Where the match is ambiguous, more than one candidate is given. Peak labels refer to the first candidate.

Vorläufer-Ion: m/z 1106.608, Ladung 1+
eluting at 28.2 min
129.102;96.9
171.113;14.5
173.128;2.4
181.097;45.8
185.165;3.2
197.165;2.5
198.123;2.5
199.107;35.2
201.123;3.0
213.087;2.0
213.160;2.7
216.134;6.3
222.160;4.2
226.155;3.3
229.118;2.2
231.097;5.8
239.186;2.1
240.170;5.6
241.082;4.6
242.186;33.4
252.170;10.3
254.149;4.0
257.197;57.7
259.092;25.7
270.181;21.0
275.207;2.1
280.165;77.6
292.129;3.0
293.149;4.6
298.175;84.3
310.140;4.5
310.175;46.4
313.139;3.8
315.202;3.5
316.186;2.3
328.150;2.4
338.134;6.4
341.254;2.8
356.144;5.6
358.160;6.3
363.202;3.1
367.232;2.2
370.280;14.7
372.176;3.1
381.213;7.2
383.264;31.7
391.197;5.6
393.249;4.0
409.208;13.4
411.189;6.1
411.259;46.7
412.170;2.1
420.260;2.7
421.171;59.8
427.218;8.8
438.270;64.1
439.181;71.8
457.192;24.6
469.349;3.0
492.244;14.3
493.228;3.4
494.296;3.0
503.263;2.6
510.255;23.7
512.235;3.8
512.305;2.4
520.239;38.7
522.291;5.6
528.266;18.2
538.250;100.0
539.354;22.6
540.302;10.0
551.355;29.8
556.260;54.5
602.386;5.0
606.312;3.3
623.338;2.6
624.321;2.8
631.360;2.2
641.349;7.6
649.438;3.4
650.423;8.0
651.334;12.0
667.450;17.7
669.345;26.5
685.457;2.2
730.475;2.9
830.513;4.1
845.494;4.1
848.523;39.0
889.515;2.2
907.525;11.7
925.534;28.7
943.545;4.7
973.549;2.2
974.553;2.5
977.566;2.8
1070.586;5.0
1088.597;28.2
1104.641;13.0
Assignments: 231.097 (a2) | 259.092 (b2) | 280.165 (internal-PTV-H2O) | 298.175 (internal-PTV) | 310.175 (y2) | 328.150 (a3) | 341.254 (internal-VIK) | 356.144 (b3) | 370.280 (internal-IKK) | 411.259 (internal-PTVI) | 420.260 (y3-H2O) | 427.218 (internal-EPTV) | 438.270 (y3) | 439.181 (b4-H2O) | 457.192 (b4) | 469.349 (internal-VIKK) | 528.266 (a5) | 538.250 (b5-H2O) | 539.354 (internal-PTVIK) | 551.355 (y4) | 556.260 (b5) | 641.349 (a6) | 650.423 (y5) | 651.334 (b6-H2O) | 667.450 (internal-PTVIKK) | 669.345 (b6) | 830.513 (y7-H2O) | 848.523 (y7) | 907.525 (b8-H2O) | 925.534 (b8) | 977.566 (y8) | 1088.597 (prec-H2O)
Candidate sequences:
  EEPTVIKKY (99%)
Modified residues: none | Elemental formula: C51H83N11O16 | Monoisotopic mass: 1105.6019 Da | Taxon: Homo sapiens | Measured neutral mass: 1105.601 Da | Stretches of unproven order: none

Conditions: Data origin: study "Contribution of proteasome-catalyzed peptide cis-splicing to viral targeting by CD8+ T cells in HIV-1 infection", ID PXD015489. Sample organism: Homo sapiens. Cells lysed, HLA-I complexes immunoprecipitated with W6/32, peptides acid-eluted, RP-HPLC fractionated (odd/even pools without beta2-microglobulin), label-free LC-MS/MS on Orbitrap Fusion Lumos with de novo sequencing. Sample details: strain: C8166; material: T cell line cells; treatment: uninfected; extract: HLA class I-bound peptides (W6/32 immunoprecipitation). Note that the peptides were measured with no protease digestion. Acquisition instrument: Orbitrap Fusion Lumos.